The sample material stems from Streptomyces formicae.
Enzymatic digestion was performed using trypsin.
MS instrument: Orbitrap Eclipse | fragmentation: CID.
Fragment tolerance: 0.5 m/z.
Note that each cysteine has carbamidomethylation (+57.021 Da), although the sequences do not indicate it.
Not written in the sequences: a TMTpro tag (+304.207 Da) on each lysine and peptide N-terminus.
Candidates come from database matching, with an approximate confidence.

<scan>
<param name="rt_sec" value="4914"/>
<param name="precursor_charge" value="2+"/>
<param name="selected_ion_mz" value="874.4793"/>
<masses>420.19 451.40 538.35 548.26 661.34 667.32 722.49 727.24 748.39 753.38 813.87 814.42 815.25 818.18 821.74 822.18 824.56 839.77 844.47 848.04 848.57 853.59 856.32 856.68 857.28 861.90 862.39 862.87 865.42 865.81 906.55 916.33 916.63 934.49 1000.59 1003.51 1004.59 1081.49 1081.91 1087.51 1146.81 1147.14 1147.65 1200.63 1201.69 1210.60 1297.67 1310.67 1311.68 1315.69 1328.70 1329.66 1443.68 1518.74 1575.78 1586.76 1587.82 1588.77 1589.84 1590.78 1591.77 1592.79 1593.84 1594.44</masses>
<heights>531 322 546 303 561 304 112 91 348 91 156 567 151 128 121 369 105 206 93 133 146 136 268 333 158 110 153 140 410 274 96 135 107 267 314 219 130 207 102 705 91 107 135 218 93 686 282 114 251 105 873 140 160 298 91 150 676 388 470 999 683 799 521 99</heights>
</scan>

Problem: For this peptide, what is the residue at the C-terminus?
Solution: Lysine (K)

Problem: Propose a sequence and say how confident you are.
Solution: DQLSWFESK (prob. 0.99)

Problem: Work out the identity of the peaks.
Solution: b_1 420.19; y_1 451.40; y_2 538.35; b_2 548.26; b_3 661.34; y_3 667.32; b_4 748.39; y_4 814.42; y_4 M+1 815.25; precursor-H2O++ 865.42; b_5 934.49; y_5 1000.59; b_6 1081.49; y_6 1087.51; y_7 1200.63; y_7 M+1 1201.69; b_7 1210.60; b_8 1297.67; y_8-H2O 1310.67; y_8-NH3 1311.68; y_8 1328.70; y_8 M+1 1329.66

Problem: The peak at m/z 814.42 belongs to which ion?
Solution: At m/z 814.42 the ion is y_4, which denotes the last 4 residues (FESK), charge 1+.

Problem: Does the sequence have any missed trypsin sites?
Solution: No missed cleavages.

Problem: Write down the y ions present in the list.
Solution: y1, y2, y3, y4, y5, y6, y7 and y8.

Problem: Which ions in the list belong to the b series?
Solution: b1, b2, b3, b4, b5, b6, b7 and b8.